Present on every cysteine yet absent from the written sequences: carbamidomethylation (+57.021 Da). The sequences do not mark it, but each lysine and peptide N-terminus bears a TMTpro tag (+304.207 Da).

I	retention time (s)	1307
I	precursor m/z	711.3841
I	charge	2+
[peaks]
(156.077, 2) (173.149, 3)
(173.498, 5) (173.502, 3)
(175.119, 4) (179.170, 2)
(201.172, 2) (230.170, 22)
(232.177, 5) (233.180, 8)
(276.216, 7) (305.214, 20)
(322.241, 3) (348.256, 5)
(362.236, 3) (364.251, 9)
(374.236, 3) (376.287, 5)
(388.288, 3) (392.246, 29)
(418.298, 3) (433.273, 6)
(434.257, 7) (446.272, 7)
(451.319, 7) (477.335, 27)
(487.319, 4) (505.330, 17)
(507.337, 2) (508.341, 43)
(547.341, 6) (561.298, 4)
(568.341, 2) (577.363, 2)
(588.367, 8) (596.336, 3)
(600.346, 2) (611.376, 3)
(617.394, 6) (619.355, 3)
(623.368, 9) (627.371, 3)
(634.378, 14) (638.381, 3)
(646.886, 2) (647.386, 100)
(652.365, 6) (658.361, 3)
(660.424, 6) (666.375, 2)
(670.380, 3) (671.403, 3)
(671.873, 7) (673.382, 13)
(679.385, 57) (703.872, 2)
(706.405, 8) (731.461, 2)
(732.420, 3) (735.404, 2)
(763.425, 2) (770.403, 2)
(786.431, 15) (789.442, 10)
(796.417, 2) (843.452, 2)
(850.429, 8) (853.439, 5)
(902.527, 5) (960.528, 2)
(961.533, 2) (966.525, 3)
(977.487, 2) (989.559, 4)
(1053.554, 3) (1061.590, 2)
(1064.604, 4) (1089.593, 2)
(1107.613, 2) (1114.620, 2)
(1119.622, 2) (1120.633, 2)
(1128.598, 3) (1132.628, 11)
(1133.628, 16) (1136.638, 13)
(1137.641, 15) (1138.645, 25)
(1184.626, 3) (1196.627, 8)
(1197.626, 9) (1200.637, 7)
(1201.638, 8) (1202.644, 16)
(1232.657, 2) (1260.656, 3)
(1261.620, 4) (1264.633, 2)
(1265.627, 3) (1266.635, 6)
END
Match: SIM(ox)M(ox)DGK (prob. 0.99)
Chemical formula: C47[13C]14H106N10[15N]4O19S2 | Calculated monoisotopic mass: 1420.7551 Da | Source protein: Glucose-6-phosphate isomerase (Gpi, Q6P6V0) | Species: Rattus norvegicus | Order taken from the database: none
Marked peaks: 305.214 [cleaved tag], 364.251 [a_1], 392.246 [b_1], 451.319 [y_1], 477.335 [a_2], 487.319 [b_2-H2O], 505.330 [b_2], 508.341 [y_2], 588.367 [b_3-CH4SO], 623.368 [y_3], 652.365 [b_3], 679.385 [parent-CH4SO++], 706.405 [y_4-CH4SO], 735.404 [b_4-CH4SO], 770.403 [y_4], 850.429 [b_5-CH4SO], 853.439 [y_5-CH4SO], 966.525 [y_6-CH4SO]

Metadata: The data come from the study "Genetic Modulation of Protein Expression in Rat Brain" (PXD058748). Sample from Rattus norvegicus. Recorded for this sample: material: whole brain. The peptides result from digestion with trypsin. Measured on Orbitrap Fusion (HCD).